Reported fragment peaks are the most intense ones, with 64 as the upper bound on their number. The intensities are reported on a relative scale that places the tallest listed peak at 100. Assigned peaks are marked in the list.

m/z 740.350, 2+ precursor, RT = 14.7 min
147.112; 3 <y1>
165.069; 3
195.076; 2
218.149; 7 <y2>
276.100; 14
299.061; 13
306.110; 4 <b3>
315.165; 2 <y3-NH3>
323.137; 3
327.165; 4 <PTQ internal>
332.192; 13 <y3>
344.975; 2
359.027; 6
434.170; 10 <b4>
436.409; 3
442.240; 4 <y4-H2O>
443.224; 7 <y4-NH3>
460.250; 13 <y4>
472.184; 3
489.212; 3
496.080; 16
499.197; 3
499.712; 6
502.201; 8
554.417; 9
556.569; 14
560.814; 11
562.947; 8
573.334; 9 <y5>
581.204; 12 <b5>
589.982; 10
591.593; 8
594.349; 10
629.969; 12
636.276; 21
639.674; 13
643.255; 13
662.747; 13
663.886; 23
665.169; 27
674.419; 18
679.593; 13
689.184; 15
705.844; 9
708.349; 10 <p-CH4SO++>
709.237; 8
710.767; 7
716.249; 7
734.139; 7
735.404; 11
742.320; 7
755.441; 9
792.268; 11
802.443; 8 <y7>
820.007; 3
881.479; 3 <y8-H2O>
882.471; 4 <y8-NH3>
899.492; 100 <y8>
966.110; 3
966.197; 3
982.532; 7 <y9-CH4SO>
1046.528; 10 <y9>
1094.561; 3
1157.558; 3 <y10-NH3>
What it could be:
* ASM[+15.9949]QM[+15.9949]PTQIQNAK (0.99)
PTMs: oxidation on M3 and oxidation on M5
Formula: C59H102N18O22S2
Monoisotopic mass: 1478.6857 Da
Intensity explained: 36%
Protein match: TCP-1 chaperonin subunit alpha (SS50377_12985, V6M1G6)
Position in protein: 223-235
Organism: Spironucleus salmonicida
Precursor neutral mass: 1478.685 Da
Stretches of unproven order: A1-M3, T7-Q8

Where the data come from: Sample species: Spironucleus salmonicida. Recorded for this sample: extract: native anti-HA co-immunoprecipitation eluate. Proteolysis was carried out with trypsin. The mass spectrometer was Orbitrap Fusion Lumos.